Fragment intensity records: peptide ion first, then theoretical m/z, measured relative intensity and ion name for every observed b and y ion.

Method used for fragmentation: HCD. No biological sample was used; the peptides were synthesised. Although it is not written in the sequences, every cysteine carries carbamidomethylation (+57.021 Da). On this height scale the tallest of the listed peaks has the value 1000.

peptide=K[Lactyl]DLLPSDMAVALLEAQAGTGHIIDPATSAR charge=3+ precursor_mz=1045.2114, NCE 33
175.119/44 y1
246.156/14 y2
316.150/545 b2
333.188/21 y3
429.234/1000 b3
434.236/21 y4
505.273/10 y5
522.258/6 b9^2
540.793/9 y10^2
542.318/66 b4
602.326/907 y6
648.339/6 y13^2
683.857/8 y14^2
717.353/105 y7
783.405/19 y16^2
830.437/79 y8
841.430/9 b7
847.926/17 y17^2
904.469/19 y18^2
943.521/58 y9
961.010/30 y19^2
972.471/7 b8
996.529/40 y20^2
1027.527/34 b20^2
1080.580/34 y10
1081.582/40 y22^2
1137.601/62 y11
1147.102/14 y23^2
1238.649/31 y12
1248.132/11 y25^2
1295.670/133 y13
1296.658/216 y26^2
1366.707/97 y14
1494.766/67 y15
1565.803/94 y16
1694.846/79 y17
1807.930/59 y18
1921.014/26 y19

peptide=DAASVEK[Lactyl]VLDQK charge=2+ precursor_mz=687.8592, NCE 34
147.113/154 y1
187.071/1000 b2
258.108/369 b3
275.171/395 y2
345.140/165 b4
387.187/29 b7^2
390.198/507 y3
444.209/47 b5
466.258/17 y7^2
503.282/482 y4
515.793/22 y8^2
573.251/35 b6
602.351/378 y5
773.368/49 b7
802.467/342 y6
872.436/23 b8
931.509/714 y7
1030.578/347 y8
1117.610/455 y9
1188.647/111 y10

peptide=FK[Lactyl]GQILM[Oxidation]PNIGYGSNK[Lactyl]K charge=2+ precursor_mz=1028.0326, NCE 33
147.113/108 y1
347.229/78 y2
348.192/521 b2
405.213/180 b3
461.272/84 y3
533.272/164 b4
548.304/72 y4
605.325/281 y5
646.356/100 b5
705.358/58 y12^2
759.440/68 b6
768.389/162 y6
825.410/473 y7
938.494/119 y8
1052.537/56 y9
1149.590/1000 y10
1296.625/164 y11
1409.709/156 y12
1522.793/88 y13